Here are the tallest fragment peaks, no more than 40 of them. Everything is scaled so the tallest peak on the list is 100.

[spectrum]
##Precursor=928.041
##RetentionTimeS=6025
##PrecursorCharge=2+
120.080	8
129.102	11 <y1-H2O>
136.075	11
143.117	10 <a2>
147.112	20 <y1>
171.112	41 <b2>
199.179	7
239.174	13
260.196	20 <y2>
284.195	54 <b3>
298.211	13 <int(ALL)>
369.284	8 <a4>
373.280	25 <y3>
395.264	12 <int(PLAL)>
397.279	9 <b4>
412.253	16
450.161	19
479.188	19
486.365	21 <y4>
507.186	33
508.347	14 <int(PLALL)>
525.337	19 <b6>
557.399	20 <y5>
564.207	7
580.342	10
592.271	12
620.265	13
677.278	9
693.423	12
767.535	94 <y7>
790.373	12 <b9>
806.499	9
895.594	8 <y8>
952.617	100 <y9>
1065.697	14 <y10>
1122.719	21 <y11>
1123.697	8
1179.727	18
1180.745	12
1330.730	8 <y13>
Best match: VALLGAC[+47.9847]GGIGQPLALLLK
ID confidence: probable
Modified residues: trioxidation on C7; Molecular formula: C83H147N21O24S; Backbone bonds with an ion: 14 of 18; Neutral mass: 1854.067 Da; Residues whose order the peaks leave open: V1-A2, G5-A6, C7-G8, P13-L14

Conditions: The sample comes from Marchantia polymorpha. The sample: run type: fraction series; material: thallus with rhizoids; pooled conditions: Tak-1, Tak-2, Mpfer-1, Mpmri-1; extract: strong cation exchange fractionation; fraction: SCX fraction 6. The protease used was trypsin. Fragment spectra were generated by HCD and measured on Q Exactive Plus.